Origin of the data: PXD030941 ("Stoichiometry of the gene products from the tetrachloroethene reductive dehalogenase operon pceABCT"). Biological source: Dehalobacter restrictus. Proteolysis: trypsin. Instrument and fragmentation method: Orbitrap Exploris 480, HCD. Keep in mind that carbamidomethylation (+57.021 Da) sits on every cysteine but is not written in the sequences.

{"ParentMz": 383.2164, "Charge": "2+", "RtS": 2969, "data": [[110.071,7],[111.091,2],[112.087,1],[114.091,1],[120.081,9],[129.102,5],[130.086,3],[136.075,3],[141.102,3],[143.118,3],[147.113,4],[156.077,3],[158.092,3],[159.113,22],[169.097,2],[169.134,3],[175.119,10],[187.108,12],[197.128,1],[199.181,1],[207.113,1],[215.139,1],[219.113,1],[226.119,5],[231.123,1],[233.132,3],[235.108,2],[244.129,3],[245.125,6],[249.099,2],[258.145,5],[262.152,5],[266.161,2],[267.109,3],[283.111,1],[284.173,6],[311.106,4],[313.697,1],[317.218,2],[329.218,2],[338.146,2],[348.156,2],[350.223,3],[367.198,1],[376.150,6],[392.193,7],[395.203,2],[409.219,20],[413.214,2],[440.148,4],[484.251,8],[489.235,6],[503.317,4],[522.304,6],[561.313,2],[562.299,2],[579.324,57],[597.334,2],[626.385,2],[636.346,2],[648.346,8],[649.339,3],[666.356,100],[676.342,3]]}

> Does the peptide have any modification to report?
None to report.

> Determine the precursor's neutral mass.
Computed: 764.418 Da. Method: (m/z − 1.00728) × 2.

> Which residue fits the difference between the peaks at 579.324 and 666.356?
A difference of 87.032 is observed; it matches serine (S), residue mass 87.032.

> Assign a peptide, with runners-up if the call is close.
1. VSGLFSR: very high

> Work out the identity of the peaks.
imm. R-NH3 = 112.087; imm. F = 120.081; y1-NH3 = 158.092; a2 = 159.113; b2-H2O = 169.097; y1 = 175.119; b2 = 187.108; FS-CO internal = 207.113; b3-H2O = 226.119; FS internal = 235.108; b3 = 244.129; y2-NH3 = 245.125; SGL internal = 258.145; y2 = 262.152; y3-NH3 = 392.193; y3 = 409.219; y4 = 522.304; y5-H2O = 561.313; y5-NH3 = 562.299; y5 = 579.324; y6-H2O = 648.346; y6 = 666.356